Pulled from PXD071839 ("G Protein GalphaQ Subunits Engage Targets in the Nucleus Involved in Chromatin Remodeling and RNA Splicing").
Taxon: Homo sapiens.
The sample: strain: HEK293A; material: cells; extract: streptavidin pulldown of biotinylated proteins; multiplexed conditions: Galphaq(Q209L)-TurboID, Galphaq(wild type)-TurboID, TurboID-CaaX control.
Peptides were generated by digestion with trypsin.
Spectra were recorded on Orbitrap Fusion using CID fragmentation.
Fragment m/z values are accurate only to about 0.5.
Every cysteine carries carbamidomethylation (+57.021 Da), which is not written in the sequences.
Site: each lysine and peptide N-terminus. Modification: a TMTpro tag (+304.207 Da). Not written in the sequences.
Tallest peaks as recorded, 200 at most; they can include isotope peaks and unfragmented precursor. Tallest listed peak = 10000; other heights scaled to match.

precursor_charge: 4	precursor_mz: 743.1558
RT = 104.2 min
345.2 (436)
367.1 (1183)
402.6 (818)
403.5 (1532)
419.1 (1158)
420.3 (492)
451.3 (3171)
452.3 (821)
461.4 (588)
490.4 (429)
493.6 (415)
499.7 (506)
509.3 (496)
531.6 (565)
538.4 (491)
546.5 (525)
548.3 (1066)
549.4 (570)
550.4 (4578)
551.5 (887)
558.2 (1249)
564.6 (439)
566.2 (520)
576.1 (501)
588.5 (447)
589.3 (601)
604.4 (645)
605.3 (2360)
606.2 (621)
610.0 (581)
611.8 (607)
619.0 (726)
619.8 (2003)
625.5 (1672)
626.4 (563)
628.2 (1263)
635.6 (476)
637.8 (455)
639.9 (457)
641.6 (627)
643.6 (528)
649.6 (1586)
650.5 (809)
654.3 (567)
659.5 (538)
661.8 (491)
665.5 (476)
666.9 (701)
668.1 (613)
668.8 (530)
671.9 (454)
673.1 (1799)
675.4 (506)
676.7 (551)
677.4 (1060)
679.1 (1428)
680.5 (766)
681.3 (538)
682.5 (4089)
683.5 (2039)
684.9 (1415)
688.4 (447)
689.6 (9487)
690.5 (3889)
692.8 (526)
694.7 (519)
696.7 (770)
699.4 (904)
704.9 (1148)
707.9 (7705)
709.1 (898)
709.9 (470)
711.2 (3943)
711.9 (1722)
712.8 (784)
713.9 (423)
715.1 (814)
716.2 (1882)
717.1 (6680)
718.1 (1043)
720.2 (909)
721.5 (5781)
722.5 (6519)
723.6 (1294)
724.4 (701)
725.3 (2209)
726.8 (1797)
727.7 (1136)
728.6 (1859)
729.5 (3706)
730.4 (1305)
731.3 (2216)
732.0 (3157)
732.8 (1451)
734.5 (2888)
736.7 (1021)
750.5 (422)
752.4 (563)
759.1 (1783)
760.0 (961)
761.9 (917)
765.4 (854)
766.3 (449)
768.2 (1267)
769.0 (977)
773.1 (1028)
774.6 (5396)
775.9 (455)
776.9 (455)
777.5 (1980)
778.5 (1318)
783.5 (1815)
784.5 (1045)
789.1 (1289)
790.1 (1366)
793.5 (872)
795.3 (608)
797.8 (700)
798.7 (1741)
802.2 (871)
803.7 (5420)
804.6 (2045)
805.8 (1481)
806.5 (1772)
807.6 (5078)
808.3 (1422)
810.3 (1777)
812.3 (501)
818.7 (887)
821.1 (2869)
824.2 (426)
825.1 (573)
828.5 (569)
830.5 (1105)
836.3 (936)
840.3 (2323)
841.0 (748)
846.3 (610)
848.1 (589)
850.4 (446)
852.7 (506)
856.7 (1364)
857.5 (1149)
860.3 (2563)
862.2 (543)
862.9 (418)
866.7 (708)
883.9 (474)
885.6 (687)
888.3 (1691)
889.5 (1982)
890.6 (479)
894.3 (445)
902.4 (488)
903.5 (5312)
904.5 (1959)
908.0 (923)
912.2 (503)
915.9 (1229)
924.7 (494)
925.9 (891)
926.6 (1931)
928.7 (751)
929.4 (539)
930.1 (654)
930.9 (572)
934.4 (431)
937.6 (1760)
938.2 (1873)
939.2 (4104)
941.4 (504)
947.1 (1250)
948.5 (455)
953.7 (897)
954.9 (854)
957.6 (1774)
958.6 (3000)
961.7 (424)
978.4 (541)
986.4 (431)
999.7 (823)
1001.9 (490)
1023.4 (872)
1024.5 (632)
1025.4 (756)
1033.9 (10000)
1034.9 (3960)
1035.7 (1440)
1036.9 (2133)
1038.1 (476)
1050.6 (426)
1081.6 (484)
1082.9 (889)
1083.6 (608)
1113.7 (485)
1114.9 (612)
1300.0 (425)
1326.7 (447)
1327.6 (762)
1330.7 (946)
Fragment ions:
y1 +K: 451.3
y2 +V: 550.4
y3 +V: 649.6
y4 +Q: 777.5
y5 +F: 924.7
y10^2: 768.2
y11^2 +A: 803.7
y12^2 +L: 860.3
y15^2 +PLH: 1033.9
y15^3: 689.6
y16^3 +V: 722.5
b2 +NA: 490.4
b3 +D: 605.3
b6 +QAV: 903.5
b8 +PL: 1113.7
b14^2: 925.9
b10^2 or b16^3: 682.5
y1 13C: 452.3
y2 13C: 551.5
b3 13C: 606.2
y3 13C: 650.5
b6 13C: 904.5
Putative peptide: NADQAVPLHLACQQGHFQVVK at M+1
Confidence: speculative
Runners-up: NADQAVPLHLACQQ(deam)GHFQVVK [speculative]; NADQAVPLHLACQ(deam)QGHFQVVK [speculative]; NADQ(deam)AVPLHLACQQGHFQVVK [speculative]